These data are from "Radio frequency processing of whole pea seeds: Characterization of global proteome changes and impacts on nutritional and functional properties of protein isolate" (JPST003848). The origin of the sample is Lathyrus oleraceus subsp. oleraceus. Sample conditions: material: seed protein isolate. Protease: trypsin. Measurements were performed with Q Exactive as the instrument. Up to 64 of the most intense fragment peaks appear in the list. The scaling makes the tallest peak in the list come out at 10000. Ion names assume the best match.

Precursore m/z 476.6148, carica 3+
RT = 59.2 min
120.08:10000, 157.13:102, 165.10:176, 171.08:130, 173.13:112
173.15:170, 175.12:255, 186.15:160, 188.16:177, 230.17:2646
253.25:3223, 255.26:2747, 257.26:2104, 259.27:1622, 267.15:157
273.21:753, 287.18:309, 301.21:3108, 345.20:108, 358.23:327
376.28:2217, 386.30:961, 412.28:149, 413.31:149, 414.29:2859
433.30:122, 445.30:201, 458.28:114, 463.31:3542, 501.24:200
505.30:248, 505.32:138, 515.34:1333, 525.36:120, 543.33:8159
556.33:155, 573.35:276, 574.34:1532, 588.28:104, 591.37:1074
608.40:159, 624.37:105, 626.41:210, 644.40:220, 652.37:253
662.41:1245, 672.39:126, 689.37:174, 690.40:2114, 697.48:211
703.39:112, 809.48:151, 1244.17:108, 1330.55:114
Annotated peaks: 376.28: y1 +K[TMT6plex], 463.31: y2 +S, 591.37: y3 +Q, 301.21: b1 +[TMT6plex]-A, 414.29: b2 +I, 543.33: b3 +E, 690.40: b4 +F, 445.30: y2-18, 573.35: y3-18, 574.34: y3-17, 287.18: y3-18^2, 672.39: b4-18, 273.21: a1, 386.30: a2, 515.34: a3, 662.41: a4, 120.08: imm(F), 230.17: intact tag
Top candidate: [TMT6plex]-AIEFFQSK[TMT6plex]
Chance of being right: 0.99
Elemental formula: C62[13C]8H108N12[15N]2O17; Share of listed intensity explained: 74%; Bond coverage: 7 of 7; Protein's organism: Pisum sativum